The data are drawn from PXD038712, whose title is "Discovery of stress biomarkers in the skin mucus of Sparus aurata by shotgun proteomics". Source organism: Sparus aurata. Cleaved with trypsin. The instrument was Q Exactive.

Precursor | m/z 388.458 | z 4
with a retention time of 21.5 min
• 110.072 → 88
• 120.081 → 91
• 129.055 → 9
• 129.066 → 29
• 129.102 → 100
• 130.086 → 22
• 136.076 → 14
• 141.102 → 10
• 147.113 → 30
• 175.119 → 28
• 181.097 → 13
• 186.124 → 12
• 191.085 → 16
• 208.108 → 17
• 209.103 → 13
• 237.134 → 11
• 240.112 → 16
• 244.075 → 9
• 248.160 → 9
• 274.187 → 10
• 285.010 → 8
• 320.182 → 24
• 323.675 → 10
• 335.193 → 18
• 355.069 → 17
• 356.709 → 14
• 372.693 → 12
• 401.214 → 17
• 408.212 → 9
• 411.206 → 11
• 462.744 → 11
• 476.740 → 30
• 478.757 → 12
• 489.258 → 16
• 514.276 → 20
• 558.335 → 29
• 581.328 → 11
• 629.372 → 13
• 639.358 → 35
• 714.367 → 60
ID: QPAPPRDAHFVSTK
P(correct): 90%
Not ruled out: none close
PTMs: none
Molecular formula: C69H107N21O20
Intensity explained: 47%
Bond coverage: 4 of 13
From protein: Large ribosomal subunit protein eL21 (RPL21, A0A671TYS8)
Residues: 131-144
Organism: Sparus aurata
Precursor neutral mass: 1549.803 Da
Fragment ions:
mz,ion
147.113,y1
248.160,y2
335.193,y3
581.328,y5
129.102,y1-H2O
130.086,y1-NH3
208.108,b2-H2O
372.693,b7-H2O^2
408.212,b8-H2O^2
476.740,b9-H2O^2
110.072,imm H
120.081,imm F